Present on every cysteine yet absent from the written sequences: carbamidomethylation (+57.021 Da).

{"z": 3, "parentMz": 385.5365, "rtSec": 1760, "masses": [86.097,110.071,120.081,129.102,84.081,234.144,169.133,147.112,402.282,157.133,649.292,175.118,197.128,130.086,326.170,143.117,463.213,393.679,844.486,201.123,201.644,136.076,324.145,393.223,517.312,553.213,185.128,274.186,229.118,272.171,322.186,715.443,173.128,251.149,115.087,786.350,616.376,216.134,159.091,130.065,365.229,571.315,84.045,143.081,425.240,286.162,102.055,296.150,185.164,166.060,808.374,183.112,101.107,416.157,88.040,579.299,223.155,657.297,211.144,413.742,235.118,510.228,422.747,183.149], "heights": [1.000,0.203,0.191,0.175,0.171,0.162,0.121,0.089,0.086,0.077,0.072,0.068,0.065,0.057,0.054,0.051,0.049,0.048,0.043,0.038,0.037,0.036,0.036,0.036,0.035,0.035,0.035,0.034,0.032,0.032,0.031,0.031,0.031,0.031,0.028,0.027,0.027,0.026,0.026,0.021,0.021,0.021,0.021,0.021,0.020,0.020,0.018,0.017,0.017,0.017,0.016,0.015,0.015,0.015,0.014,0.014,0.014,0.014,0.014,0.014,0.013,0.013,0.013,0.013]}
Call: IAALHWGGDSK [firm]
PTMs: none | Molecular formula: C52H79N15O15 | Monoisotopic mass: 1153.5880 Da | Error: -0.3 ppm | Matched intensity: 65% | Backbone bonds with an ion: 6 of 10 | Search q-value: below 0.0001 | Organism: Phaeodactylum tricornutum | Stretches of unproven order: I1-A2, A3-L4, G7-D9
Marked peaks:
- 86.097: imm(L/I)
- 110.071: imm(H)
- 129.102: y1-H2O+
- 84.081: imm(K-NH3)
- 234.144: y2+
- 147.112: y1+
- 157.133: a2+
- 649.292: y6+
- 130.086: y1-NH3+
- 463.213: y5+
- 393.679: y7++
- 324.145: int(HW)
- 393.223: int(AALH)
- 185.128: b2+
- 322.186: int(ALH)
- 251.149: int(LH)
- 115.087: int(AA-CO)
- 786.350: y7+
- 216.134: y2-H2O+
- 159.091: imm(W)
- 143.081: int(AA)
- 296.150: int(HW-CO)
- 101.107: imm(K)
- 416.157: int(WGGD)
- 88.040: imm(D)
- 223.155: int(LH-CO)
Likely interfering peptide: IPVEVVDVRK, charge 3, m/z 385.24; its peaks: b2+ 211.144, y3+ 402.282, y5+ 616.376, y6+ 715.443, y7+ 844.486

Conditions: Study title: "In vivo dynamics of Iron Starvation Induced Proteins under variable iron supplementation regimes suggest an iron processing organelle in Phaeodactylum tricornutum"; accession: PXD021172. The material is from Phaeodactylum tricornutum. Conditions of this sample: material: cells. Proteolysis was carried out with trypsin. Analysis was carried out on Q Exactive Plus.